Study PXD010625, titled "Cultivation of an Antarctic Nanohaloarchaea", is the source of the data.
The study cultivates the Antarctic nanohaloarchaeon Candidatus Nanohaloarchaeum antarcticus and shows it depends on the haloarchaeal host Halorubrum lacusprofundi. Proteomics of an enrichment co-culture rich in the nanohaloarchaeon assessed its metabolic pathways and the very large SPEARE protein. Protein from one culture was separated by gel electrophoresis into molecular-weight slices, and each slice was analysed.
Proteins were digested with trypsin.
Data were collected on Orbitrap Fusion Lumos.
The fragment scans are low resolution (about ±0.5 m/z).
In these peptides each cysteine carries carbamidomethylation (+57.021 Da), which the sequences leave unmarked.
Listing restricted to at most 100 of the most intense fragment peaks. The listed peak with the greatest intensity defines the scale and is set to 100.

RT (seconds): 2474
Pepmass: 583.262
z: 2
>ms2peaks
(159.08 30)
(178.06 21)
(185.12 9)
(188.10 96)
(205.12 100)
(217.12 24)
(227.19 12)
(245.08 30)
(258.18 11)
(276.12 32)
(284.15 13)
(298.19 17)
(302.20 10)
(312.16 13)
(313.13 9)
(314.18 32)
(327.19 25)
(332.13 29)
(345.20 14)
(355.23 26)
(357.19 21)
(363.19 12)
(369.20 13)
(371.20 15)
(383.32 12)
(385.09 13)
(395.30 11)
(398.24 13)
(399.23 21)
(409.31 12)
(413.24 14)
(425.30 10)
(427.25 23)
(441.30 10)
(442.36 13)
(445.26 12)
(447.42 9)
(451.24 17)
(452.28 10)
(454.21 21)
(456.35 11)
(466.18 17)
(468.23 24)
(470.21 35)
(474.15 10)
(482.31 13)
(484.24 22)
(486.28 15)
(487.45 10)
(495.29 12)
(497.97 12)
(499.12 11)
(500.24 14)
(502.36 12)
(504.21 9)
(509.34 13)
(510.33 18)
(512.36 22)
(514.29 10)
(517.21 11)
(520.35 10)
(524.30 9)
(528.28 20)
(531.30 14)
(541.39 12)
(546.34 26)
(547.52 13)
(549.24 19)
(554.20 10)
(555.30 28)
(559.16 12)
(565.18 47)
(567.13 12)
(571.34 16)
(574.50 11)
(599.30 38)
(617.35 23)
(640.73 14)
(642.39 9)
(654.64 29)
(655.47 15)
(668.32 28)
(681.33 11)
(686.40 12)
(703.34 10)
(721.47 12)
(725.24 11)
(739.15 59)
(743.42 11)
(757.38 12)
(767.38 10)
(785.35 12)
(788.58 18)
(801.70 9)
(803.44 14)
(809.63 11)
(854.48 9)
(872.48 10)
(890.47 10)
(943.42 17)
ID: DESLTAWSAW
P(correct): 0.99
Molecular formula: C53H72N12O18 | Matched intensity: 36% | Cleavages seen: 8 of 9 | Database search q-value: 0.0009 | Precursor neutral mass: 1164.509 Da | Stretches of unproven order: D1-E2
Fragment ions: 205.12 is y1, 276.12 is y2, 363.19 is y3, 549.24 is y4, 245.08 is b2, 332.13 is b3, 445.26 is b4, 546.34 is b5, 617.35 is b6, 803.44 is b7, 890.47 is b8, 188.10 is y1-NH3, 258.18 is y2-H2O, 345.20 is y3-H2O, 531.30 is y4-H2O, 703.34 is y6-H2O, 314.18 is b3-H2O, 427.25 is b4-H2O, 528.28 is b5-H2O, 599.30 is b6-H2O, 785.35 is b7-H2O, 943.42 is b9-H2O, 217.12 is a2, 574.50 is precursor-H2O++, 159.08 is imm. W